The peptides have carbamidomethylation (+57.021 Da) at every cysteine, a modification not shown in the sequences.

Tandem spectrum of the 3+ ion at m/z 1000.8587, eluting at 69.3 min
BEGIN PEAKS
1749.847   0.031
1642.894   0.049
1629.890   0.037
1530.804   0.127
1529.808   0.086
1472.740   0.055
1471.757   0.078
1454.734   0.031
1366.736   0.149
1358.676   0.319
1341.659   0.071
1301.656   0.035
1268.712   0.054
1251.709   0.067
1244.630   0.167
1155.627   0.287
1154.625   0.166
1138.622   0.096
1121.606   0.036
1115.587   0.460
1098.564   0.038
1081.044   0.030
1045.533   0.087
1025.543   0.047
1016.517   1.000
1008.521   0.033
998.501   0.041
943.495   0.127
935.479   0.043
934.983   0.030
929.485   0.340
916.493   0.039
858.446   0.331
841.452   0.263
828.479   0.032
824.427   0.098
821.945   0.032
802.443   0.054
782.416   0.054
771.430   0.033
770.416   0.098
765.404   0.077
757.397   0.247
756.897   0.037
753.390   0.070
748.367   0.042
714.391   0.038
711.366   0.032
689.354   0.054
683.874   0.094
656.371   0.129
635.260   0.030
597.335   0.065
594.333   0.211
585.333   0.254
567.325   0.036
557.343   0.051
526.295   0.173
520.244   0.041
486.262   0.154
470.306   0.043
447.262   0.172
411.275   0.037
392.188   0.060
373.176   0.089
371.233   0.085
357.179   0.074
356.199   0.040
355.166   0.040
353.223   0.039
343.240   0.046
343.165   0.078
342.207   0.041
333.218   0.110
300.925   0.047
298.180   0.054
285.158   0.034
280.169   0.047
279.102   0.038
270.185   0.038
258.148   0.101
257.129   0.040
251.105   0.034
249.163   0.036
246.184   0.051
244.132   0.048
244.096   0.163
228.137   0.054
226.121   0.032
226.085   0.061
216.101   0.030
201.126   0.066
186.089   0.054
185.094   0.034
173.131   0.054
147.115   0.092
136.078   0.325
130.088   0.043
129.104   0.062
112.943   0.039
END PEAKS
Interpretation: DKEIVANAPSILDYLNEVSATYFNSVK (confidence 99%)
Formula: C135H210N32O45 | Theoretical neutral mass: 2999.5128 Da | Precursor mass error: +13.8 ppm | Explained intensity: 85% | Backbone bonds with an ion: 24 of 26 | Observed mass: 2999.554 Da | Residues the ladder does not order: D1-K2, P9-S10
Peak annotations: 147.12 [y1], 246.18 [y2], 333.22 [y3], 447.26 [y4], 594.33 [y5], 757.40 [y6], 858.45 [y7], 929.49 [y8], 1016.52 [y9], 1115.59 [y10], 1244.63 [y11], 1358.68 [y12], 1471.76 [y13], 1749.85 [y15], 244.13 [b2], 373.18 [b3], 486.26 [b4], 585.33 [b5], 656.37 [b6], 770.42 [b7], 841.45 [b8], 1025.54 [b10], 1138.62 [b11], 1251.71 [b12], 1366.74 [b13], 683.87 [b13²⁺], 1529.81 [b14], 765.40 [b14²⁺], 1642.89 [b15], 821.95 [b15²⁺], 943.50 [b17²⁺], 129.10 [y1-H2O], 130.09 [y1-NH3], 998.50 [y9-H2O], 1098.56 [y10-NH3], 1341.66 [y12-NH3], 1454.73 [y13-NH3], 226.12 [b2-H2O], 355.17 [b3-H2O], 567.33 [b5-H2O], 753.39 [b7-NH3], 824.43 [b8-NH3], 1008.52 [b10-NH3], 1121.61 [b11-NH3], 756.90 [b14-NH3²⁺], 934.98 [b17-NH3²⁺], 173.13 [int(SI-CO)], 185.09 [int(PS)], 186.09 [int(AN)], 201.13 [int(SI)], 216.10 [int(NE-CO)], 226.09 [int(NE-H2O)], 228.14 [int(LN)], 244.10 [int(NE)], 251.11 [int(DY-CO)], 257.13 [int(ANA)], 258.15 [int(KE)], 279.10 [int(DY)], 280.17 [int(PSI-H2O)], 285.16 [int(VAN)], 298.18 [int(PSI)], 342.21 [int(EIV)], 343.17 [int(NEV)], 353.22 [int(KEI-H2O)], 356.20 [int(VANA)], 357.18 [int(LNE)], 371.23 [int(KEI)], 392.19 [int(LDY)], 470.31 [int(KEIV)], 520.24 [int(YLNE)], 526.30 [int(PSILD)], 689.35 [int(PSILDY)], 136.08 [Imm-Y], 935.48 [b17-NH3²⁺+i], 1530.80 [b14+i]

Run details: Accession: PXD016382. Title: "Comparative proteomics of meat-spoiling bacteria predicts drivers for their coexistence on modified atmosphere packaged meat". The sample: material: bacterial cells; medium: meat simulation medium; time: exponential growth phase. Cleavage enzyme: trypsin. MS/MS on Q Exactive HF-X, fragmentation by HCD.